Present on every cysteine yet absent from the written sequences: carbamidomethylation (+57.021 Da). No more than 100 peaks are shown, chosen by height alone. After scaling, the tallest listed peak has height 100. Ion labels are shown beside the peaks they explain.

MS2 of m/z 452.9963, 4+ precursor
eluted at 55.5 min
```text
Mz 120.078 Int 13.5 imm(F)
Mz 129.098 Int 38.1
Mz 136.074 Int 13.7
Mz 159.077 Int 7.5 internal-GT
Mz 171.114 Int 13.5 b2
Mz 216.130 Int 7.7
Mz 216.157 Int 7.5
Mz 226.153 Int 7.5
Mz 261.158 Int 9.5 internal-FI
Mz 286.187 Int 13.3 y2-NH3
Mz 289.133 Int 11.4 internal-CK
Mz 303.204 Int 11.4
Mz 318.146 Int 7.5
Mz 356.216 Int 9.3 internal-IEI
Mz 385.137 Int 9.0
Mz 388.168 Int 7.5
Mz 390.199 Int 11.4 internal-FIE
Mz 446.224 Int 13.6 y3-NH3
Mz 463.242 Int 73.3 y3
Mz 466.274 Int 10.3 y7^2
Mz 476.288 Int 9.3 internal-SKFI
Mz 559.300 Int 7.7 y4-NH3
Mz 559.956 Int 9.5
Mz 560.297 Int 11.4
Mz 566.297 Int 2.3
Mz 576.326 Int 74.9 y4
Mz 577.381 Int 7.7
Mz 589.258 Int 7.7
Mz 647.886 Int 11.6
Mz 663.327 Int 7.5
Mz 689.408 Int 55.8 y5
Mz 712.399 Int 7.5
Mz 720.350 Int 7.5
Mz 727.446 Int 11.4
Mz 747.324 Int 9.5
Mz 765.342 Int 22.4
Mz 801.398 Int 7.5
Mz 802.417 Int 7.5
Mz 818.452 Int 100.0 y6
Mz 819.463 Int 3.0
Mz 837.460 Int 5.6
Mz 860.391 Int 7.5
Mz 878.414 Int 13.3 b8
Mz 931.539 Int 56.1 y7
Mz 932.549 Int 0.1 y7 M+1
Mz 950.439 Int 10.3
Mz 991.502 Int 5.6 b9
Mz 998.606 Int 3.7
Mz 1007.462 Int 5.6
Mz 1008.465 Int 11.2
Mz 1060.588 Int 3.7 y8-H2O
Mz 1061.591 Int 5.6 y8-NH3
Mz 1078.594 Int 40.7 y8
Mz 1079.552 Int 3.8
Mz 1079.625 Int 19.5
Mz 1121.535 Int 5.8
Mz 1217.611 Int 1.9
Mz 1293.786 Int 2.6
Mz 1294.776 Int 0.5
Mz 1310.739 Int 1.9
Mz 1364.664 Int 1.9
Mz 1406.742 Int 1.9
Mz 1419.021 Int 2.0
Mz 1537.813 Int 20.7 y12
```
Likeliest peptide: LGTDESKFIEILCKR, almost certain, 99%
Residues the ladder does not order: L1-G2, D4-K7, C13-R15

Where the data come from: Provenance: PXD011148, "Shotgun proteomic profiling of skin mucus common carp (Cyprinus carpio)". Sample from Cyprinus carpio. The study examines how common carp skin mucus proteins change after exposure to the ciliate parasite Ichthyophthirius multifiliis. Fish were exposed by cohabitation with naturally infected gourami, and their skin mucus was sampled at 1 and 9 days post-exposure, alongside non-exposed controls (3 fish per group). Experimental condition: material: skin mucus; treatment: Ichthyophthirius multifiliis exposure by cohabitation; time: 9 days post-exposure; group: exposed 9 days. Protein cleavage by trypsin. Recorded on TripleTOF 5600.